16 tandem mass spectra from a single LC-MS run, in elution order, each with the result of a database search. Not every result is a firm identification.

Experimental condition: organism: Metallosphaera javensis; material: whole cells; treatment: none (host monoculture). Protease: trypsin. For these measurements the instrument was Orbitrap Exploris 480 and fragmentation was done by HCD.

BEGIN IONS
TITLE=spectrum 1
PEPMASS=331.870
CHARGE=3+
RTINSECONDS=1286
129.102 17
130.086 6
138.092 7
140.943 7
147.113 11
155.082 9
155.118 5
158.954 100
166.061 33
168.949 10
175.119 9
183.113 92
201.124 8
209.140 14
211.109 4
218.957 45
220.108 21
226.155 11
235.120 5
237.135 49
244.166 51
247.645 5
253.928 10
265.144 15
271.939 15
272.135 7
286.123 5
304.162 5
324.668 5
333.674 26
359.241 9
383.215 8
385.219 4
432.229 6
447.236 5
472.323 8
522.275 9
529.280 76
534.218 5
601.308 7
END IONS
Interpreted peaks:
| m/z | ion |
|---|---|
| 175.119 | y1 +R |
| 359.241 | y3 +IA |
| 472.323 | y4 +L |
| 272.135 | b2 +RD |
| 385.219 | b3 +L |
| 522.275 | b4 +H |
Rank 1: RDLHLIAR
Confidence in the match: probable, 90%
Alternatives: none in contention
Cleavages seen: 5 of 7 | Neutral mass: 992.588 Da

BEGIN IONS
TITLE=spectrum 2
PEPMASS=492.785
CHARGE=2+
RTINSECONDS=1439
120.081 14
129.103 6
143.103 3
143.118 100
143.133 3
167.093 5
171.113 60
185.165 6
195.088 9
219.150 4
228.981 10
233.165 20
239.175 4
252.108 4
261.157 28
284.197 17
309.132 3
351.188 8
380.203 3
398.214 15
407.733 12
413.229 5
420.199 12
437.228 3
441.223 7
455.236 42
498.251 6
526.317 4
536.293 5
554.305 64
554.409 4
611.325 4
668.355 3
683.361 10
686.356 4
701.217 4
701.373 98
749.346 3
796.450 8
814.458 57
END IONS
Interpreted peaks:
| m/z | ion |
|---|---|
| 261.157 | y3 +GGK |
| 441.223 | b4 |
| 611.325 | b6 +AV |
| 129.103 | y1-H2O |
| 413.229 | a4 |
| 120.081 | imm. F |
Rank 1: VHGFAVLGGK
Confidence in the match: probable, 90%
Alternatives: none in contention
Cleavages seen: 3 of 9 | Neutral mass: 983.555 Da

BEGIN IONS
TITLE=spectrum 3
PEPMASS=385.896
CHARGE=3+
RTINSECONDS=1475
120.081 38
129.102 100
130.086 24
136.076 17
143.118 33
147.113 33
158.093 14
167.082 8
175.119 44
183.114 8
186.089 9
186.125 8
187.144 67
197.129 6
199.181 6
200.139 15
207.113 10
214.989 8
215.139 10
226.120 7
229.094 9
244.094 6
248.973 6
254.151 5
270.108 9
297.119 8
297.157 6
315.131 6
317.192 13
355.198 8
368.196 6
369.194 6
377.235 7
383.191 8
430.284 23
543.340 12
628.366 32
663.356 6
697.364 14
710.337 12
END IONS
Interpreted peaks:
| m/z | ion |
|---|---|
| 147.113 | y1 +K |
| 628.366 | y6 |
| 215.139 | b2 +TI |
| 129.102 | y1-H2O |
| 130.086 | y1-NH3 |
| 197.129 | b2-H2O |
| 383.191 | b4-NH3 |
| 187.144 | a2 |
| 270.108 | PGD internal |
Rank 1: TINAKPGDIVK
Confidence in the match: probable, 90%
Alternatives: none in contention
Cleavages seen: 3 of 10 | Neutral mass: 1154.666 Da

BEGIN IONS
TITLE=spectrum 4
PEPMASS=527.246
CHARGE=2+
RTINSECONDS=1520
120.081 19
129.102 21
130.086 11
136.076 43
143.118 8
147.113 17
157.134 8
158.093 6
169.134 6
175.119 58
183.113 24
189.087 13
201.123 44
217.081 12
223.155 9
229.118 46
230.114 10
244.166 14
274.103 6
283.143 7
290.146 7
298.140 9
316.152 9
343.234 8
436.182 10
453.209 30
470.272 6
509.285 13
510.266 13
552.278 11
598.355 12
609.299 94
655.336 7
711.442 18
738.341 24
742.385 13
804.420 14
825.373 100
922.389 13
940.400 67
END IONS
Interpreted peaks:
| m/z | ion |
|---|---|
| 175.119 | y1 +R |
| 290.146 | y2 +D |
| 453.209 | y3 +Y |
| 552.278 | y4 +V |
| 609.299 | y5 +G |
| 738.341 | y6 +E |
| 825.373 | y7 +S |
| 940.400 | y8 +D |
| 229.118 | b2 +LD |
| 316.152 | b3 +S |
| 158.093 | y1-NH3 |
| 436.182 | y3-NH3 |
| 922.389 | y8-H2O |
| 298.140 | b3-H2O |
| 201.123 | a2 |
| 189.087 | SE-CO internal |
| 217.081 | SE internal |
| 274.103 | SEG internal |
| 136.076 | imm. Y |
Rank 1: LDSEGVYDR
Confidence in the match: secure, 99%
Alternatives: none in contention
Cleavages seen: 8 of 8 | Neutral mass: 1052.477 Da

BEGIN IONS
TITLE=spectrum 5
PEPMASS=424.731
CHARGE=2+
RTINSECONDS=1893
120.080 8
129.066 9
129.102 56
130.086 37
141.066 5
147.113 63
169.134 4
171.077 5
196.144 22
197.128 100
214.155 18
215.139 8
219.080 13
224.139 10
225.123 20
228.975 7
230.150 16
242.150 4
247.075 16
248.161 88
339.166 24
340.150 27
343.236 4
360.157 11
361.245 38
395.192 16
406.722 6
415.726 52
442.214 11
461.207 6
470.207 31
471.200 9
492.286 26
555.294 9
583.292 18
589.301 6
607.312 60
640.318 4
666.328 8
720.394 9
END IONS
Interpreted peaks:
| m/z | ion |
|---|---|
| 147.113 | y1 +K |
| 248.161 | y2 +T |
| 361.245 | y3 +L |
| 492.286 | y4 +M |
| 607.312 | y5 +D |
| 720.394 | y6 +L |
| 242.150 | b2 +QL |
| 129.102 | y1-H2O |
| 130.086 | y1-NH3 |
| 230.150 | y2-H2O |
| 343.236 | y3-H2O |
| 589.301 | y5-H2O |
| 224.139 | b2-H2O |
| 225.123 | b2-NH3 |
| 339.166 | b3-H2O |
| 340.150 | b3-NH3 |
| 470.207 | b4-H2O |
| 583.292 | b5-H2O |
| 214.155 | a2 |
| 415.726 | precursor-H2O²⁺ |
| 197.128 | LT-H2O internal |
| 215.139 | LT internal |
| 219.080 | DM-CO internal |
| 247.075 | DM internal |
| 360.157 | LDM internal |
| 461.207 | DMLT internal |
Rank 1: QLDMLTK
Confidence in the match: secure, 99%
Alternatives: none in contention
Cleavages seen: 6 of 6 | Neutral mass: 847.447 Da

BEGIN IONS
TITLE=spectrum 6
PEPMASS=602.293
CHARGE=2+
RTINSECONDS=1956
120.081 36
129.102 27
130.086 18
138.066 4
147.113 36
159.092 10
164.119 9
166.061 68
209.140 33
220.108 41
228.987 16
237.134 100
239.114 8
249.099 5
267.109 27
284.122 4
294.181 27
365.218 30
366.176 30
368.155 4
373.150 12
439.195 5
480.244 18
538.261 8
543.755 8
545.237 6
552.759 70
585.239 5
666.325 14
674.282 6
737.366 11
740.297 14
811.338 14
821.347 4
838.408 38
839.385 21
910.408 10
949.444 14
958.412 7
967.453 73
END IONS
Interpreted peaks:
| m/z | ion |
|---|---|
| 147.113 | y1 +K |
| 294.181 | y2 +F |
| 365.218 | y3 +A |
| 480.244 | y4 +D |
| 666.325 | y5 +W |
| 737.366 | y6 +A |
| 838.408 | y7 +T |
| 967.453 | y8 +E |
| 552.759 | y9²⁺ +H |
| 237.134 | b2 +VH |
| 366.176 | b3 +E |
| 538.261 | b5 +TA |
| 910.408 | b8 +WDA |
| 129.102 | y1-H2O |
| 130.086 | y1-NH3 |
| 949.444 | y8-H2O |
| 543.755 | y9-H2O²⁺ |
| 209.140 | a2 |
| 239.114 | HE-CO internal |
| 249.099 | HE-H2O internal |
| 267.109 | HE internal |
| 368.155 | HET internal |
| 373.150 | AWD internal |
| 439.195 | HETA internal |
| 120.081 | imm. F |
| 159.092 | imm. W |
Rank 1: VHETAWDAFK
Confidence in the match: secure, 99%
Alternatives: none in contention
Cleavages seen: 9 of 9 | Neutral mass: 1202.571 Da

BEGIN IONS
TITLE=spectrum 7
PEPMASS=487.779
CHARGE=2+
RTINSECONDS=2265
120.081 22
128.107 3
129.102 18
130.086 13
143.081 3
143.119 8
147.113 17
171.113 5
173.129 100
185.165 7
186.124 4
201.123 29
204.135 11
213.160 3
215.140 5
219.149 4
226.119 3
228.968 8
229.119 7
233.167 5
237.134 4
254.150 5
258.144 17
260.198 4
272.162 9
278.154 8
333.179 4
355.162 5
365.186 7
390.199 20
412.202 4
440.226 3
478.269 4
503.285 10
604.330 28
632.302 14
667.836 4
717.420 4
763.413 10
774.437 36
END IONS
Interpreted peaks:
| m/z | ion |
|---|---|
| 147.113 | y1 +K |
| 204.135 | y2 +G |
| 333.179 | y3 +E |
| 390.199 | y4 +G |
| 503.285 | y5 +I |
| 604.330 | y6 +T |
| 717.420 | y7 +I |
| 774.437 | y8 +G |
| 201.123 | b2 +SL |
| 258.144 | b3 +G |
| 129.102 | y1-H2O |
| 130.086 | y1-NH3 |
| 186.124 | y2-H2O |
| 173.129 | a2 |
| 143.119 | LG-CO internal |
| 171.113 | LG internal |
| 215.140 | IT internal |
| 254.150 | GIT-H2O internal |
| 272.162 | GIT internal |
Rank 1: SLGITIGEGK
Confidence in the match: secure, 99%
Alternatives: none in contention
Cleavages seen: 8 of 9 | Neutral mass: 973.543 Da

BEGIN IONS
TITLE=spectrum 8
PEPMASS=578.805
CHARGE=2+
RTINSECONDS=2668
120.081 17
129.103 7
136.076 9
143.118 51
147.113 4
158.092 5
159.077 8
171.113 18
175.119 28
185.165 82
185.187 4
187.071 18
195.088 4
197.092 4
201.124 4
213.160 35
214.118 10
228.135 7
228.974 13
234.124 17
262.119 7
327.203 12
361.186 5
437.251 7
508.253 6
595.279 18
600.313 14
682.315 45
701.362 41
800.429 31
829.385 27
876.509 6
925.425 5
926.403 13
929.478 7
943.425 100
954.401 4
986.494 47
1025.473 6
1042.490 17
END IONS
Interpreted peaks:
| m/z | ion |
|---|---|
| 175.119 | y1 +R |
| 437.251 | y3 +YV |
| 600.313 | y4 +Y |
| 701.362 | y5 +T |
| 800.429 | y6 +V |
| 929.478 | y7 +E |
| 986.494 | y8 +G |
| 171.113 | b2 +GL |
| 228.135 | b3 +G |
| 158.092 | y1-NH3 |
| 143.118 | a2 |
| 136.076 | imm. Y |
Rank 1: GLGEVTYYVR
Confidence in the match: secure, 99%
Alternatives: none in contention
Cleavages seen: 7 of 9 | Neutral mass: 1155.595 Da

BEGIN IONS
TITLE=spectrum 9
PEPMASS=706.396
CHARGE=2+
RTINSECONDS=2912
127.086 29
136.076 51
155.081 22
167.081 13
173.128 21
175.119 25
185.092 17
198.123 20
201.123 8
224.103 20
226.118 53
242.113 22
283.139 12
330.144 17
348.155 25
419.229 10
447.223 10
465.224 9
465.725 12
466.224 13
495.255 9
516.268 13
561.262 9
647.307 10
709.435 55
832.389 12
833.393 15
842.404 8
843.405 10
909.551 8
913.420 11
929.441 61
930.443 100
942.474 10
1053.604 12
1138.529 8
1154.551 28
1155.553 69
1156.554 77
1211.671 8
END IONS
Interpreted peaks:
| m/z | ion |
|---|---|
| 175.119 | y1 +R |
| 709.435 | y7 |
| 909.551 | y9 +SI |
| 1053.604 | y11 +GS |
| 1211.671 | y13 +SA |
| 201.123 | b2 +SI |
| 173.128 | a2 |
Rank 1: SISAGSSIPVPAGIR
Confidence in the match: probable, 90%
Alternatives: none in contention
Cleavages seen: 5 of 14 | Neutral mass: 1410.777 Da
Probable second peptide in the scan: GPSLGTPSYVPQPGQMGFHR/3 at m/z 705.01, with b2 155.081, b3 242.113, y4 516.268, y5 647.307, y7 832.389, y8 929.441, y10 1154.551

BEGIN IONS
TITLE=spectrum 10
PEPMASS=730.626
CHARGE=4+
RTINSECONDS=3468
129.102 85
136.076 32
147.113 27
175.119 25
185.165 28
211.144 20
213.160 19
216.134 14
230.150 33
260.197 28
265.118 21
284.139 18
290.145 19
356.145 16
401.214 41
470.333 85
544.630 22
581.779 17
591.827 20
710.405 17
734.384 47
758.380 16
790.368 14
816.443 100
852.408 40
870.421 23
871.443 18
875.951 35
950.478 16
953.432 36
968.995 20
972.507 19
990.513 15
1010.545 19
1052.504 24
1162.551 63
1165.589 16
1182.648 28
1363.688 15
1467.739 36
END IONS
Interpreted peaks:
| m/z | ion |
|---|---|
| 147.113 | y1 +K |
| 260.197 | y2 +I |
| 470.333 | y4 +PL |
| 710.405 | y12²⁺ |
| 816.443 | y14²⁺ +PD |
| 544.630 | y14³⁺ |
| 968.995 | y17²⁺ +SSM |
| 870.421 | b8 |
| 129.102 | y1-H2O |
| 852.408 | b8-H2O |
| 356.145 | PEE internal |
| 136.076 | imm. Y |
Rank 1: EGISKPEEISSMPDVYRYPVGDPLIK
Confidence in the match: probable, 90%
Alternatives: none in contention
Cleavages seen: 7 of 25 | Neutral mass: 2918.475 Da

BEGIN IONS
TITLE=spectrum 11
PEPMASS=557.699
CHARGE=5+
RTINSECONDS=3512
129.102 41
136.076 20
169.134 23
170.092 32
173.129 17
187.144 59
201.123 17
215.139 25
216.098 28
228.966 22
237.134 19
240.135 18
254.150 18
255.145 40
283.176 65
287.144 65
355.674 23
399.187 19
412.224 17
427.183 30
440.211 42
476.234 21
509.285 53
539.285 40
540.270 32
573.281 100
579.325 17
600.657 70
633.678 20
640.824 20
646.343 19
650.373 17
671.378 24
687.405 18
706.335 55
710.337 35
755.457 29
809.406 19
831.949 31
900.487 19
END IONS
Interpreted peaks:
| m/z | ion |
|---|---|
| 476.234 | y4 |
| 573.281 | y5 +P |
| 287.144 | y5²⁺ |
| 710.337 | y6 +H |
| 355.674 | y6²⁺ |
| 809.406 | y7 +V |
| 640.824 | y11²⁺ |
| 831.949 | y15²⁺ |
| 900.487 | y16²⁺ +H |
| 600.657 | y16³⁺ |
| 633.678 | y17³⁺ +V |
| 671.378 | y18³⁺ +L |
| 216.098 | b3 +GGT |
| 255.145 | y2-NH3 |
| 509.285 | y5-CH4SO |
| 646.343 | y6-CH4SO |
| 440.211 | b5-H2O |
| 173.129 | SI-CO internal |
| 187.144 | TI-CO internal |
| 201.123 | SI internal |
| 215.139 | TI internal |
| 237.134 | VH internal |
Rank 1: GGTIEDSILVHGLVLDKEVVHPGM[+15.9949]PR
Confidence in the match: probable, 90%
Alternatives: none in contention
Cleavages seen: 10 of 25 | Neutral mass: 2783.459 Da

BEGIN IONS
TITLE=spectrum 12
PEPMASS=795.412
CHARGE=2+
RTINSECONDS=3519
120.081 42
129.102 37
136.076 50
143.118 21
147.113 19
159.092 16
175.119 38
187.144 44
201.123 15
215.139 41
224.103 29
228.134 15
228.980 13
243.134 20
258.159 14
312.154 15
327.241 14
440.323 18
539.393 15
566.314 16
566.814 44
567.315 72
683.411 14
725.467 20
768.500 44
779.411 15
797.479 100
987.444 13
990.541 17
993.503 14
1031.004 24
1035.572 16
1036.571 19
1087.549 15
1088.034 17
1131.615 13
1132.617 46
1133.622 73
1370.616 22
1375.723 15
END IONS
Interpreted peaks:
| m/z | ion |
|---|---|
| 175.119 | y1 +R |
| 1131.615 | y10 |
| 566.314 | y10²⁺ |
| 312.154 | b3-H2O |
| 120.081 | imm. F |
Rank 1: ESLEPPTLVFTNSR
Confidence in the match: uncertain, 60%
Alternatives: none in contention
Neutral mass: 1588.809 Da

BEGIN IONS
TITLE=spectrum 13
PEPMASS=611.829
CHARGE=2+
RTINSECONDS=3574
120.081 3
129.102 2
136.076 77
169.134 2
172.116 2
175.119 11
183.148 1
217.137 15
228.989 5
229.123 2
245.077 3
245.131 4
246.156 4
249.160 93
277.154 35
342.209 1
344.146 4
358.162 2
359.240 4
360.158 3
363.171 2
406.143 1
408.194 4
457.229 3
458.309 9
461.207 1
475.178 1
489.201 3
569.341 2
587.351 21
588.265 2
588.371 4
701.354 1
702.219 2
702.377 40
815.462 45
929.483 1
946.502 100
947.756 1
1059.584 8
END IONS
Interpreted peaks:
| m/z | ion |
|---|---|
| 175.119 | y1 +R |
| 246.156 | y2 +A |
| 359.240 | y3 +I |
| 458.309 | y4 +V |
| 587.351 | y5 +E |
| 702.377 | y6 +D |
| 815.462 | y7 +L |
| 946.502 | y8 +M |
| 1059.584 | y9 +I |
| 277.154 | b2 +YI |
| 408.194 | b3 +M |
| 342.209 | y3-NH3 |
| 569.341 | y5-H2O |
| 929.483 | y8-NH3 |
| 249.160 | a2 |
| 217.137 | IM-CO internal |
| 245.077 | DE internal |
| 245.131 | IM internal |
| 344.146 | DEV internal |
| 358.162 | LDE internal |
| 360.158 | MLD internal |
| 457.229 | LDEV internal |
| 489.201 | MLDE internal |
| 136.076 | imm. Y |
Rank 1: YIMLDEVIAR
Confidence in the match: secure, 99%
Alternatives: none in contention
Cleavages seen: 9 of 9 | Neutral mass: 1221.643 Da

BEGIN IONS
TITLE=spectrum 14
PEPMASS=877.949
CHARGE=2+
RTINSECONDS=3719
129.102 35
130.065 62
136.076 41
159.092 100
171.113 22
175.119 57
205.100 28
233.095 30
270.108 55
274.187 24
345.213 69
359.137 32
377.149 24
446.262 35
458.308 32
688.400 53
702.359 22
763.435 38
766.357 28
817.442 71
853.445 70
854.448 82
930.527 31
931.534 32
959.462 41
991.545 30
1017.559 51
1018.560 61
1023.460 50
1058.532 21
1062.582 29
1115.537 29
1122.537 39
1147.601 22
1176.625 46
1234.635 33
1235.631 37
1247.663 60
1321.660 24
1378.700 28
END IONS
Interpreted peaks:
| m/z | ion |
|---|---|
| 766.357 | y7 |
| 1023.460 | y10 +GAE |
| 1122.537 | y11 +V |
| 171.113 | b2 +GI |
| 129.102 | y1-H2O |
| 702.359 | y7-CH4SO |
| 959.462 | y10-CH4SO |
| 1058.532 | y11-CH4SO |
| 136.076 | imm. Y |
Rank 1: GIVSYLVGAEGAMNVM[+15.9949]K
Confidence in the match: uncertain, 50%
Alternatives: GIVSYLVGAEGAM[+15.9949]NVMK - uncertain, 40%
Neutral mass: 1753.883 Da
Probable second peptide in the scan: KLYGEYVPGDWSSESLETEAIVR/3 at m/z 876.77, with y1 175.119, y2 274.187, y4 458.308, y6 688.400, y7 817.442, b7 853.445, y8 930.527, y9 1017.559

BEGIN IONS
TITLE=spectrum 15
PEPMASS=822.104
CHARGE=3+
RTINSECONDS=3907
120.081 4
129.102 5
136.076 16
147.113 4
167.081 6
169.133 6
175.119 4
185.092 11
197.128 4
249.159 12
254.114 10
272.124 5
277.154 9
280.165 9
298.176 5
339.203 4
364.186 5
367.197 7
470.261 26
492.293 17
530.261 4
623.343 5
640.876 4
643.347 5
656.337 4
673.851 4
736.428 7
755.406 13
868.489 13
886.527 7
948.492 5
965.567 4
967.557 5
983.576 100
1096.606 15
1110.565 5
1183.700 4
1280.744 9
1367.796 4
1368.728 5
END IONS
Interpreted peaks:
| m/z | ion |
|---|---|
| 147.113 | y1 +K |
| 470.261 | y4 +PPE |
| 656.337 | b6 |
| 755.406 | b7 +V |
| 868.489 | b8 +I |
| 967.557 | b9 +V |
| 1096.606 | b10 +E |
| 129.102 | y1-H2O |
Rank 1: REEIAGVIVEPVMGNMGVIPPEK
Confidence in the match: probable, 90%
Alternatives: none in contention
Cleavages seen: 7 of 22 | Neutral mass: 2463.290 Da
Probable second peptide in the scan: LYSPSIPPSDLLLTK/2 at m/z 822.47, with b2 277.154, b3 364.186, y8 886.527, y9 983.576, y11 1183.700, y12 1280.744

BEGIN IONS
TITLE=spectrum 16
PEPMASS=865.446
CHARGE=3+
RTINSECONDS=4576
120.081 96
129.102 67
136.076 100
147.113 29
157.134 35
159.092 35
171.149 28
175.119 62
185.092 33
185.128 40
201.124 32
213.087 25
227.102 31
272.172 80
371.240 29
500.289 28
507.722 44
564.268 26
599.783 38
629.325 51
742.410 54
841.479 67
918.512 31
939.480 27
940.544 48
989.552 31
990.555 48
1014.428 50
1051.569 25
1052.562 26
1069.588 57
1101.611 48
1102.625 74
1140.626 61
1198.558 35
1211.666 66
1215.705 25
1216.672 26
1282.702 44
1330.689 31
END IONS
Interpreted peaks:
| m/z | ion |
|---|---|
| 147.113 | y1 +K |
| 1101.611 | y11 |
| 129.102 | y1-H2O |
| 201.124 | y2-NH3 |
| 171.149 | a2 |
| 120.081 | imm. F |
| 136.076 | imm. Y |
Rank 1: VVGFDVVEVSPSYDPSEITSVLGAK
Confidence in the match: uncertain, 60%
Alternatives: none in contention
Neutral mass: 2593.316 Da